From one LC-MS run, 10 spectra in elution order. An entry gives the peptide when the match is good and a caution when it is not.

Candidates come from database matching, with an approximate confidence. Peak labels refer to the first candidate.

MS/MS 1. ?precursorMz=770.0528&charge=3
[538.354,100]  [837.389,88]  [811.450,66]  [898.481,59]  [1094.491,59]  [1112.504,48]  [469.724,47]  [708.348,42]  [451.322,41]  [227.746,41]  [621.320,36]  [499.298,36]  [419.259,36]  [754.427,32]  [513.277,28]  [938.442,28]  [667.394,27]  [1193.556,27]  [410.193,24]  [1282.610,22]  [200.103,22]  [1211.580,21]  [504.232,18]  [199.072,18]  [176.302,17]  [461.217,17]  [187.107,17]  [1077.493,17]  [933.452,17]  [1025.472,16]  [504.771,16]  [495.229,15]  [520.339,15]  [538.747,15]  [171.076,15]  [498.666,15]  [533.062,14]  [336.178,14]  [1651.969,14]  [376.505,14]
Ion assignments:
- y2, 538.354
- b5, 837.389
- y5, 811.450
- y6, 898.481
- b8-H2O, 1094.491
- b8, 1112.504
- b4, 708.348
- y1, 451.322
- b3, 621.320
- y4, 754.427
- b6, 938.442
- y3, 667.394
- b9-H2O, 1193.556
- b10, 1282.610
- AQ internal, 200.103
- b9, 1211.580
- SV internal, 187.107
- b7, 1025.472
- y7-H2O 2+, 504.771
- y2-H2O, 520.339
Top candidate: [TMTpro]-SNDSETSSVAQSGSESK[TMTpro] (confidence 99%)
Monoisotopic mass: 2307.1323 Da; Explained intensity: 64%

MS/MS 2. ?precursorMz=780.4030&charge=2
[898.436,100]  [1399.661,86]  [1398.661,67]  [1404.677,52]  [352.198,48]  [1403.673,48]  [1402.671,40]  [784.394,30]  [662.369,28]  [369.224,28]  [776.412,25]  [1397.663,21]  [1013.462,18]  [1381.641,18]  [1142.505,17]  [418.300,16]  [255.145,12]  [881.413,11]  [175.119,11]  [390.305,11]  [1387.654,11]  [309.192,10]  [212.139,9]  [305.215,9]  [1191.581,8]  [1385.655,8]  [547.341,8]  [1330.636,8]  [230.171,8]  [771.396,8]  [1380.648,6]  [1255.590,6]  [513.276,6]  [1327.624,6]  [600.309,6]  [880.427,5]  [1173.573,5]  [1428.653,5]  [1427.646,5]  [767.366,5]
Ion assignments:
- y9, 898.436
- y3-NH3, 352.198
- y8, 784.394
- b3, 662.369
- y3, 369.224
- b4, 776.412
- y10, 1013.462
- y11, 1142.505
- b1, 418.300
- y2-NH3, 255.145
- y9-NH3, 881.413
- y1, 175.119
- a1, 390.305
- tag ion, 305.215
- b9, 1191.581
- b2, 547.341
- p-H2O 2+, 771.396
- y5, 513.276
- y6, 600.309
- y9-H2O, 880.427
- b9-H2O, 1173.573
- y8-NH3, 767.366
Top candidate: [TMTpro]-LEDNPSSGSPPR (confidence 99%)
Monoisotopic mass: 1558.7912 Da; Explained intensity: 50%; Protein: CTD small phosphatase-like protein 2 (CTDSPL2, Q05D32); Location: 126-137; Protein's organism: Homo sapiens

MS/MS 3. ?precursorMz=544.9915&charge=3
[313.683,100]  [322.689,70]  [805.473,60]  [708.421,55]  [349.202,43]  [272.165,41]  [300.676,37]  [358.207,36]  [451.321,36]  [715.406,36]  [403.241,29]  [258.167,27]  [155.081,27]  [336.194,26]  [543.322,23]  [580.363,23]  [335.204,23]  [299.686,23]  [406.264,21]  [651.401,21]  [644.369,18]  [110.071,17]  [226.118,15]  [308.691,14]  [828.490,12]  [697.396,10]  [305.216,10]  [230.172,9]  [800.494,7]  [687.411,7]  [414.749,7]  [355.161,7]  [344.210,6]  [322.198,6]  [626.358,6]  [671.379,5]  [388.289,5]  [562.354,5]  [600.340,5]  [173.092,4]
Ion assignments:
- b3-H2O 2+, 313.683
- b3 2+, 322.689
- y5, 805.473
- y4, 708.421
- b4-H2O 2+, 349.202
- b2 2+, 272.165
- b4 2+, 358.207
- y1, 451.321
- b4, 715.406
- y5 2+, 403.241
- PG internal, 155.081
- b2, 543.322
- y2, 580.363
- b1, 406.264
- y3, 651.401
- b3, 644.369
- immonium H, 110.071
- PGA internal, 226.118
- b5, 828.490
- b4-H2O, 697.396
- tag ion, 305.216
- a5, 800.494
- a4, 687.411
- b5 2+, 414.749
- PGAE internal, 355.161
- b3-H2O, 626.358
- y2-H2O, 562.354
- TA internal, 173.092
Top candidate: [TMTpro]-THTALPGAEK[TMTpro] (confidence 99%)
Monoisotopic mass: 1631.9492 Da; Explained intensity: 80%; Protein: Zinc finger protein 703 (ZNF703, Q9H7S9); Location: 483-492; Protein's organism: Homo sapiens

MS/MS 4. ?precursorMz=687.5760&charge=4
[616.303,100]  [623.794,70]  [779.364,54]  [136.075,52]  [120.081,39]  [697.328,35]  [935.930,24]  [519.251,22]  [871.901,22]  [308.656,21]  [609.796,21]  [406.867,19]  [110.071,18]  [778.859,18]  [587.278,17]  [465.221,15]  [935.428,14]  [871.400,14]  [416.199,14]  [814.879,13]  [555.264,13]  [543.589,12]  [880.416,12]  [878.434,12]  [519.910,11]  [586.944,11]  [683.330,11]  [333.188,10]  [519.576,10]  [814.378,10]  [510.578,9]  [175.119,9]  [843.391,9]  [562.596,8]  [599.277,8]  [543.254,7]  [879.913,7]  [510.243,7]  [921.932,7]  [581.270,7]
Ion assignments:
- y6, 616.303
- b7 2+, 623.794
- y7, 779.364
- immonium Y, 136.075
- immonium F, 120.081
- b8 2+, 697.328
- b13 2+ isotope, 935.930
- y5, 519.251
- b12 2+ isotope, 871.901
- y6 2+, 308.656
- immonium H, 110.071
- b9 2+, 778.859
- b8 3+, 465.221
- b13 2+, 935.428
- b12 2+, 871.400
- b7 3+, 416.199
- b10 2+ isotope, 814.879
- b6 2+, 555.264
- b10 3+ isotope, 543.589
- y8, 878.434
- b9 3+ isotope, 519.910
- y3, 333.188
- b9 3+, 519.576
- b10 2+, 814.378
- y1, 175.119
- y6-NH3, 599.277
- b10 3+, 543.254
- b12 3+, 581.270
Top candidate: [TMTpro]-TREEEC[Carbamidomethyl]HFYAGGQVYPGEASR (confidence 99%)
Monoisotopic mass: 2746.2730 Da; Explained intensity: 82%; Protein: Peroxiredoxin-4 (PRDX4, Q13162); Location: 46-66; Protein's organism: Homo sapiens

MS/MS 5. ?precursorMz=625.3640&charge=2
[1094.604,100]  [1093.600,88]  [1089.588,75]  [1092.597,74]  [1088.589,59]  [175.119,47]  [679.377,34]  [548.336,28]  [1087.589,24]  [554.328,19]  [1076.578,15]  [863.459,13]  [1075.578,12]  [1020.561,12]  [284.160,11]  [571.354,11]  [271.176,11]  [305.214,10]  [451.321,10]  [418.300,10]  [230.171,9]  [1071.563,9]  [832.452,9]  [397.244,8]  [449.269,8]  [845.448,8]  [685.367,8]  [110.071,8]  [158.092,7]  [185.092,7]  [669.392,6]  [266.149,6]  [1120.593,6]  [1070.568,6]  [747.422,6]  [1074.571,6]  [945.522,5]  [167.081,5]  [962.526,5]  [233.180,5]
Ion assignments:
- y1, 175.119
- b4, 679.377
- b3, 548.336
- y5-NH3, 554.328
- b6, 863.459
- PSV internal, 284.160
- y5, 571.354
- y2-NH3, 271.176
- tag ion, 305.214
- PSVI internal, 397.244
- b2, 449.269
- b6-H2O, 845.448
- y6-NH3, 685.367
- y1-NH3, 158.092
- PSV-H2O internal, 266.149
- b7, 962.526
Top candidate: [TMTpro]-GSVMPSVIR (confidence 99%)
Monoisotopic mass: 1248.7185 Da; Explained intensity: 29%; Protein: Condensin-2 complex subunit D3 (NCAPD3, P42695); Location: 912-920; Protein's organism: Homo sapiens

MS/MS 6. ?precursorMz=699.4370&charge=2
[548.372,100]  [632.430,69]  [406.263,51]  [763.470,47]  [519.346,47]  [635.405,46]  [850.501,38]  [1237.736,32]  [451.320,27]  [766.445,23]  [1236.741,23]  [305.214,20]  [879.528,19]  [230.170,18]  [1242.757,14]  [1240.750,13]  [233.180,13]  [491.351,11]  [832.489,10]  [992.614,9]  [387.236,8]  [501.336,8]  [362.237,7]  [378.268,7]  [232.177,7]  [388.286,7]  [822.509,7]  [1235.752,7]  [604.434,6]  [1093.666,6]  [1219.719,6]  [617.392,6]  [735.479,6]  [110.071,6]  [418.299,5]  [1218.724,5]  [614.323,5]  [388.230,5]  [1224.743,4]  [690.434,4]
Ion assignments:
- y2, 548.372
- b3, 632.430
- b1, 406.263
- b4, 763.470
- b2, 519.346
- y3, 635.405
- b5, 850.501
- y1, 451.320
- y4, 766.445
- tag ion, 305.214
- y5, 879.528
- a2, 491.351
- b5-H2O, 832.489
- y6, 992.614
- b2-H2O, 501.336
- a1, 378.268
- a5, 822.509
- a3, 604.434
- y3-H2O, 617.392
- a4, 735.479
- p-H2O 2+, 690.434
Top candidate: [TMTpro]-TILMSPK[TMTpro] (confidence 99%)
Monoisotopic mass: 1396.8609 Da; Explained intensity: 75%; Protein: ATP-dependent RNA helicase DHX33 (DHX33, Q9H6R0); Location: 509-515; Protein's organism: Homo sapiens

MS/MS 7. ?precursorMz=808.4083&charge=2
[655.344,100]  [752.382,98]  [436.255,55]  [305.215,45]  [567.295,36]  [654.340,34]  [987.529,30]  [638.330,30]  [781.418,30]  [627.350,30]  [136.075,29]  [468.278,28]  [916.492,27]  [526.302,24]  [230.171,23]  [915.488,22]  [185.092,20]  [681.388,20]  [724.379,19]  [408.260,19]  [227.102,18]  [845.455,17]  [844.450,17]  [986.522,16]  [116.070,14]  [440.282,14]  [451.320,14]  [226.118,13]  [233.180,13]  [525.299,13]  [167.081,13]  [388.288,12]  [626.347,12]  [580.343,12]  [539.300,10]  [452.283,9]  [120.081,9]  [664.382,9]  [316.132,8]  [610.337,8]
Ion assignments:
- tag ion, 305.215
- immonium Y, 136.075
- b5, 915.488
- b3, 681.388
- y2-NH3, 227.102
- b4 isotope, 845.455
- b4, 844.450
- b6, 986.522
- y1, 116.070
- y2-H2O, 226.118
- b2, 580.343
- b1, 452.283
- immonium F, 120.081
Top candidate: [TMTpro]-FQTYAAPSMAQP (confidence 99%)
Monoisotopic mass: 1614.8037 Da; Explained intensity: 25%; Protein: Condensin-2 complex subunit H2 (NCAPH2, Q6IBW4); Location: 594-605; Protein's organism: Homo sapiens

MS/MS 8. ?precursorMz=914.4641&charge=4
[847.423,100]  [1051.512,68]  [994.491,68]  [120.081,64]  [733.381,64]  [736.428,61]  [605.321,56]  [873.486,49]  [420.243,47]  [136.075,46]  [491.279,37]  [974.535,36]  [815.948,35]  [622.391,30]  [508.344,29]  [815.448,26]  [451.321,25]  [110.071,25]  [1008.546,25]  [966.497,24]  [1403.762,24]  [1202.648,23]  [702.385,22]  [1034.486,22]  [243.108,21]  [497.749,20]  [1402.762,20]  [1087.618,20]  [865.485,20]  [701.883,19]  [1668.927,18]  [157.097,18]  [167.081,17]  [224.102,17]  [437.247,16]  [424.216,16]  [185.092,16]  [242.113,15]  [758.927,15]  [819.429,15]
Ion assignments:
- b5, 847.423
- b7, 1051.512
- b6, 994.491
- immonium F, 120.081
- b4, 733.381
- y4, 736.428
- b3, 605.321
- y5, 873.486
- b1, 420.243
- immonium Y, 136.075
- b2, 491.279
- y6, 974.535
- y12 2+ isotope, 815.948
- y3, 622.391
- y2, 508.344
- y12 2+, 815.448
- y1, 451.321
- immonium H, 110.071
- a6, 966.497
- y10 isotope, 1403.762
- y8, 1202.648
- y10 2+ isotope, 702.385
- b7-NH3, 1034.486
- NQ internal, 243.108
- y10, 1402.762
- y7, 1087.618
- y10 2+, 701.883
- PS-CO internal, 157.097
- PS-H2O internal, 167.081
- GPS-H2O internal, 224.102
- y5 2+, 437.247
- PS internal, 185.092
- GPS internal, 242.113
- a5, 819.429
Top candidate: [TMTpro]-DANQNFGPSYNQGQTVNLSLDLTHNNGK[TMTpro] (confidence 99%)
Monoisotopic mass: 3653.8319 Da; Explained intensity: 91%; Protein: Rho GTPase-activating protein 12 (ARHGAP12, Q8IWW6); Location: 131-158; Protein's organism: Homo sapiens

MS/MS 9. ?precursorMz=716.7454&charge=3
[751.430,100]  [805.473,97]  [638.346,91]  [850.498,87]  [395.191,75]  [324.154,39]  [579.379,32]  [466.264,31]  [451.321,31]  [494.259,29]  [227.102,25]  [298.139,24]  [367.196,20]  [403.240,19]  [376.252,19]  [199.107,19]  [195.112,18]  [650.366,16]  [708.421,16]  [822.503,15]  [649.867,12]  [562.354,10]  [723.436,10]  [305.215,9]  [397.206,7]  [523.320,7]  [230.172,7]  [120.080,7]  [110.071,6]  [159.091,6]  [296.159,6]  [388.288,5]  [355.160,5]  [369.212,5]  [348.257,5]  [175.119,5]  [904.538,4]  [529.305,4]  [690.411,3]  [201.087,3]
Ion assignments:
- b4, 751.430
- y4, 805.473
- b3, 638.346
- b5, 850.498
- PPEA internal, 395.191
- PPE internal, 324.154
- y2, 579.379
- y1, 451.321
- PPEAV internal, 494.259
- PE internal, 227.102
- PEA internal, 298.139
- y4 2+, 403.240
- b1, 376.252
- PE-CO internal, 199.107
- PP internal, 195.112
- y9 2+ isotope, 650.366
- y3, 708.421
- a5, 822.503
- y9 2+, 649.867
- y2-NH3, 562.354
- a4, 723.436
- tag ion, 305.215
- PEAV internal, 397.206
- b2, 523.320
- immonium F, 120.080
- PEQ internal, 355.160
- a1, 348.257
- y5, 904.538
- y3-H2O, 690.411
- EA internal, 201.087
Top candidate: [TMTpro]-AFDLVPPEAVPEQK[TMTpro] (confidence 99%)
Monoisotopic mass: 2147.2124 Da; Explained intensity: 90%; Protein: Phosphopentomutase (PGM2, Q96G03); Location: 269-282; Protein's organism: Homo sapiens

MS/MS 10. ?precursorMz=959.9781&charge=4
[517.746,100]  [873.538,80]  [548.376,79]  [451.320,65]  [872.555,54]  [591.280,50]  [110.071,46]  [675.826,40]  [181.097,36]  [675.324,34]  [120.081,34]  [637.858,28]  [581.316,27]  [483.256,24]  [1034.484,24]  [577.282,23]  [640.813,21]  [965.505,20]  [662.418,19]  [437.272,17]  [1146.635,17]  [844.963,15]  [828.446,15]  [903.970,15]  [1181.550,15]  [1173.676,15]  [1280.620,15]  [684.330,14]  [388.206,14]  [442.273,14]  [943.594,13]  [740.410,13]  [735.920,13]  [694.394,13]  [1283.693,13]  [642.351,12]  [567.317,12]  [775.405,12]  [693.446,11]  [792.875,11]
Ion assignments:
- b7 2+, 517.746
- y5-CH4SO, 873.538
- y1, 451.320
- b8 2+, 591.280
- immonium H, 110.071
- b10-H2O 2+ isotope, 675.826
- b10-H2O 2+, 675.324
- immonium F, 120.081
- y7-H2O 2+, 581.316
- b7, 1034.484
- b9 2+, 640.813
- b8, 1181.550
- b9, 1280.620
- b10 2+, 684.330
- b4 2+, 388.206
- b1, 442.273
- b4, 775.405
- y3, 693.446
Top candidate: [TMTpro]-HGFESGDFVSFSEVQGMVELNGNQPM[Oxidation]EIK[TMTpro] (confidence 50%); [TMTpro]-HGFESGDFVSFSEVQGM[Oxidation]VELNGNQPMEIK[TMTpro] (confidence 40%)
Localization is not certain.
Protein: Ubiquitin-like modifier-activating enzyme 1 (UBA1, P22314); Location: 240-268; Protein's organism: Homo sapiens

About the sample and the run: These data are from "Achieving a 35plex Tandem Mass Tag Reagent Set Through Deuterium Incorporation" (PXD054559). Sample source (organism): Homo sapiens. The sample: material: cells. The protease used was trypsin. Dissociation method: HCD.